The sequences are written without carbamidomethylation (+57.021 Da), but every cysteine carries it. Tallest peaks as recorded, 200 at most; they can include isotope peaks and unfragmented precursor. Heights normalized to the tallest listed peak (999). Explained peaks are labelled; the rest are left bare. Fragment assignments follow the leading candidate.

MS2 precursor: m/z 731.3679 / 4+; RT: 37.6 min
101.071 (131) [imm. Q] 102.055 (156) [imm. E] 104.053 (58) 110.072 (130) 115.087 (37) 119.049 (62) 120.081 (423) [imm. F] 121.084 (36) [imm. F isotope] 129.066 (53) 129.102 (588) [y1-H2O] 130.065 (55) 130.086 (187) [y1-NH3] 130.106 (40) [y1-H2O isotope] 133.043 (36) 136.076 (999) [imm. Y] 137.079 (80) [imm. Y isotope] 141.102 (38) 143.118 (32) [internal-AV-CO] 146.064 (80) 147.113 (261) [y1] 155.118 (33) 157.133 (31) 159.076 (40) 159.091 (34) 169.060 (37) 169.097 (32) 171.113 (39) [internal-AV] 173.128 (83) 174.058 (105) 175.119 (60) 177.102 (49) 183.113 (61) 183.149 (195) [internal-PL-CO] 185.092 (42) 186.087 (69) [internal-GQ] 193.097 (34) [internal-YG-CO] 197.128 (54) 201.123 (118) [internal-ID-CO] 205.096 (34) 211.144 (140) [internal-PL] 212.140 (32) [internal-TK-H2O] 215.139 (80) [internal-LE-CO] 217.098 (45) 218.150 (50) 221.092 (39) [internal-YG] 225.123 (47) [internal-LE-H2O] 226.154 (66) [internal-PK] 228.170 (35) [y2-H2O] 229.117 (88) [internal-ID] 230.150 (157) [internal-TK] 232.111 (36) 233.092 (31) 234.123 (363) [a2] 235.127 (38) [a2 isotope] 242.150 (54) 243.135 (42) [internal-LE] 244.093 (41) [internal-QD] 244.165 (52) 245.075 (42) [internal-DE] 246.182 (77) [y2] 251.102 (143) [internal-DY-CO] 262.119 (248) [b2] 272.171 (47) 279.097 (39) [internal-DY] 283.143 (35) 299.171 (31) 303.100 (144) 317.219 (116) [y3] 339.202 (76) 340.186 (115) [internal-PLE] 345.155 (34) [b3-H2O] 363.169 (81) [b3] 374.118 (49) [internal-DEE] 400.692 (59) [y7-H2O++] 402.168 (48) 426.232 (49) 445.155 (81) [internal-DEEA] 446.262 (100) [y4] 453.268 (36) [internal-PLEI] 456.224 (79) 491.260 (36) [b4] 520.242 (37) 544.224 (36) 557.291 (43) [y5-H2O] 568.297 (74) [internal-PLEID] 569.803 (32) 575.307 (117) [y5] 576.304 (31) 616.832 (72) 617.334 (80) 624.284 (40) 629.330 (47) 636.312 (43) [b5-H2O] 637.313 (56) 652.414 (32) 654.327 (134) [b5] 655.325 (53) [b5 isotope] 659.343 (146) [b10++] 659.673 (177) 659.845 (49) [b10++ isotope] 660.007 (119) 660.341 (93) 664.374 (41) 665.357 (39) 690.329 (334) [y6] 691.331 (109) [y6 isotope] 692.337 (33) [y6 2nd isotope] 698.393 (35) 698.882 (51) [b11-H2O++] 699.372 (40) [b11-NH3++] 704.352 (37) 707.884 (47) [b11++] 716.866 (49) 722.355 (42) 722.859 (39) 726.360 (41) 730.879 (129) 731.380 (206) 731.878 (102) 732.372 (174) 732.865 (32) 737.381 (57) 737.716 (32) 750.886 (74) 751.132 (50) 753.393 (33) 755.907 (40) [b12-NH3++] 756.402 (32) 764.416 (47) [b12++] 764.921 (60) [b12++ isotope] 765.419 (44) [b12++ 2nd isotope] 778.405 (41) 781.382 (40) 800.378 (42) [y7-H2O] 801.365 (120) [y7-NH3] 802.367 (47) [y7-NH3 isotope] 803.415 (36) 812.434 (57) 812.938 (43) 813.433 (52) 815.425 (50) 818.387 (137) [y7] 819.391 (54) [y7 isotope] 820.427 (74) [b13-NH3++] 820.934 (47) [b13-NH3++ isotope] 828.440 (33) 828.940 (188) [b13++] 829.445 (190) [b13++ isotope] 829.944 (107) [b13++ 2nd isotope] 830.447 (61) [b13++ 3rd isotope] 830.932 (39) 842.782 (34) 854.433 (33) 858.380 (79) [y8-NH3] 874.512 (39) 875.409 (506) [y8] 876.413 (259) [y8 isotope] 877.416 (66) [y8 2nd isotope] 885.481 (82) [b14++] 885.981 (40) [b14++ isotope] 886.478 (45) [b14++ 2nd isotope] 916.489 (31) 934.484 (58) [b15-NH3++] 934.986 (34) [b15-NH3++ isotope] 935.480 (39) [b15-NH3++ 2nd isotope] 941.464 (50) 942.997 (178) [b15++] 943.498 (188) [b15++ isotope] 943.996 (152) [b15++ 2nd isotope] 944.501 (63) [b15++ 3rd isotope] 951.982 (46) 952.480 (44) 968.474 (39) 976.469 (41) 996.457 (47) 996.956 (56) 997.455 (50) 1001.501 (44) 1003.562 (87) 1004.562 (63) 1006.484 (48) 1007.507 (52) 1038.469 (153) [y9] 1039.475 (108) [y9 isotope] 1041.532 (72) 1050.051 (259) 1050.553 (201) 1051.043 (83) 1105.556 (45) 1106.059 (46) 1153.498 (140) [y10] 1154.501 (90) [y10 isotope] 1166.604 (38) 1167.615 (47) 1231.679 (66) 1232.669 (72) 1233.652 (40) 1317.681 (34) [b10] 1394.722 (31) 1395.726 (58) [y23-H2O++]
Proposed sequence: NFTKYPKKFYPLEIDYGQDEEAVK
ID confidence: near certain, 99%
Other candidates: none found
Mods: none | Formula: C137H200N30O41 | Calculated mass: 2921.4487 Da | Error: -2.1 ppm | Bonds covered: 18 of 23 | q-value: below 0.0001 | Organism: Homo sapiens | Observed mass: 2921.442 Da

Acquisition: Sample origin: Homo sapiens. The sample: treatment: untreated. The proteins were cleaved with trypsin. Mass spectrometer: Orbitrap Exploris 240. Fragmentation method: HCD.